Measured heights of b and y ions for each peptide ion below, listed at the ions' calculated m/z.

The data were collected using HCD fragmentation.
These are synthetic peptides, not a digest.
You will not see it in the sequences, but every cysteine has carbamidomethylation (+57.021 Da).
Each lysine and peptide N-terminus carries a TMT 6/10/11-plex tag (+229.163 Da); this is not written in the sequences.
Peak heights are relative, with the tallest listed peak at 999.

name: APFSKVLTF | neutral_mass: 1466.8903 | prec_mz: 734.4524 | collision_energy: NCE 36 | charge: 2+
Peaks
(166.09 | 20) (y1)
(267.13 | 40) (y2)
(301.21 | 999) (b1)
(398.26 | 30) (b2)
(495.31 | 360) (b5^2)
(544.85 | 689) (b6^2)
(584.35 | 70) (y8^2)
(601.39 | 749) (b7^2)
(632.36 | 100) (b4)
(651.91 | 410) (b8^2)
(836.54 | 90) (y5)
(923.58 | 170) (y6)
(989.62 | 30) (b5)
(1070.64 | 70) (y7)
(1088.69 | 10) (b6)
(1167.70 | 939) (y8)
(1201.77 | 10) (b7)
$$$$

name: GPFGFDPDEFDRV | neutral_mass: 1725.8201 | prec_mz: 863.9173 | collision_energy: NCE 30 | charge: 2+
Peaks
(274.19 | 180) (y2)
(287.19 | 90) (b1)
(531.31 | 40) (b3)
(536.28 | 50) (y4)
(588.33 | 30) (b4)
(665.33 | 210) (y5)
(720.83 | 10) (y12^2)
(735.40 | 50) (b5)
(805.38 | 60) (b12^2)
(850.43 | 999) (b6)
(877.41 | 899) (y7)
(992.43 | 10) (y8)
(1062.51 | 130) (b8)
(1191.55 | 40) (b9)
(1196.52 | 20) (y10)
(1440.64 | 30) (y12)
(1453.65 | 40) (b11)
$$$$

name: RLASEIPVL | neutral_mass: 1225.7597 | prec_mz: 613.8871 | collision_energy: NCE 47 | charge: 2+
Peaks
(132.10 | 40) (y1)
(231.17 | 150) (y2)
(328.22 | 70) (y3)
(329.22 | 160) (b4^2)
(386.27 | 190) (b1)
(393.74 | 999) (b5^2)
(450.28 | 80) (b6^2)
(498.81 | 80) (b7^2)
(570.39 | 40) (b3)
(657.42 | 110) (b4)
(786.47 | 589) (b5)
(899.55 | 50) (b6)
$$$$

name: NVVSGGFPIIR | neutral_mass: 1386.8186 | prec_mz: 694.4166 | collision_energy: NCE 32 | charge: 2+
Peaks
(175.12 | 739) (y1)
(288.20 | 60) (y2)
(344.21 | 739) (b1)
(401.29 | 20) (y3)
(443.28 | 719) (b2)
(498.34 | 180) (y4)
(542.35 | 509) (b3)
(629.38 | 170) (b4)
(645.41 | 30) (y5)
(686.40 | 370) (b5)
(702.43 | 80) (y6)
(743.42 | 440) (b6)
(759.45 | 240) (y7)
(846.48 | 729) (y8)
(890.49 | 999) (b7)
(945.55 | 789) (y9)
(987.55 | 60) (b8)
(1044.62 | 450) (y10)
(1100.63 | 360) (b9)
(1213.71 | 230) (b10)
$$$$